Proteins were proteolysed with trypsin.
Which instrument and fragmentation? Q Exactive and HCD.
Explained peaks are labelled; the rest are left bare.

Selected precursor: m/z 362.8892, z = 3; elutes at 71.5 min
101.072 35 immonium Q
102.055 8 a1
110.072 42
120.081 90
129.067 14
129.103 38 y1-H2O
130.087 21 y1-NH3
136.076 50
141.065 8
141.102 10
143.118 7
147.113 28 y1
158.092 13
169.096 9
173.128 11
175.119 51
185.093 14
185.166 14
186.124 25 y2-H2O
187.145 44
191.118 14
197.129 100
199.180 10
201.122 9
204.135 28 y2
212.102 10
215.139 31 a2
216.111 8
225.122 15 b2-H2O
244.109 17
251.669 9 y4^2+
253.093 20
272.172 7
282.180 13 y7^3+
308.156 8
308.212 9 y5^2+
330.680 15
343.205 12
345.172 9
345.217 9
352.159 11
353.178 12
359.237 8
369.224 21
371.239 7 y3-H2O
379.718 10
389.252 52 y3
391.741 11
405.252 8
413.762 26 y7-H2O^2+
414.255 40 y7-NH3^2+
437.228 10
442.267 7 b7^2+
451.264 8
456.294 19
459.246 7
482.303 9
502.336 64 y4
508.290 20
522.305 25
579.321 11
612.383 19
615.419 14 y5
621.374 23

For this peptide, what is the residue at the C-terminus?
The residue is lysine (K).

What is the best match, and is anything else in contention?
ELQTLLK(cam)GK 0.90